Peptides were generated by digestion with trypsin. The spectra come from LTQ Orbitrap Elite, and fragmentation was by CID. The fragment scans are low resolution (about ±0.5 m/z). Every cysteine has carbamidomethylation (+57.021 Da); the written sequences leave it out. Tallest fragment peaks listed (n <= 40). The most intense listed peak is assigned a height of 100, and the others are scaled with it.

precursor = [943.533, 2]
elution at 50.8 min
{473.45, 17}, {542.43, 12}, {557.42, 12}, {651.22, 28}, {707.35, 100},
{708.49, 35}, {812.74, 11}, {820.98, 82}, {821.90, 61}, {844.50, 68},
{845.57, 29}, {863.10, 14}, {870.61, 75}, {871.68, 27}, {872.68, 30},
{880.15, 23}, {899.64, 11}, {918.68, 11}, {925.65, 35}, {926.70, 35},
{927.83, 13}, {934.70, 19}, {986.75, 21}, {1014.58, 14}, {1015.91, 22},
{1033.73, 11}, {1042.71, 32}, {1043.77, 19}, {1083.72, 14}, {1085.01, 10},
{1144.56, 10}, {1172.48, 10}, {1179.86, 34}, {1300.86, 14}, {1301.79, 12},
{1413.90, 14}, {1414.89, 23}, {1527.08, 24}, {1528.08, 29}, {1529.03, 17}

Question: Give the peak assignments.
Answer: y4 (473.45), y8 (872.68), y10 (1042.71), y11 (1179.86), b5 (707.35), b6 (844.50), b8 (1014.58), b11 (1300.86), b12 (1413.90), b13 (1527.08), b14^2 (820.98), b15^2 (870.61), b9-H2O (1083.72), a4 (542.43), p-H2O^2 (934.70), b5 13C (708.49), b6 13C (845.57), y10 13C (1043.77), b11 13C (1301.79)

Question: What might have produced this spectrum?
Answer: LRNWHHGLSAQILNVK 99%

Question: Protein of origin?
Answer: Isoform 5 of LIM domain-binding protein 3 (Ldb3, Q9JKS4-5), residues 311 to 326.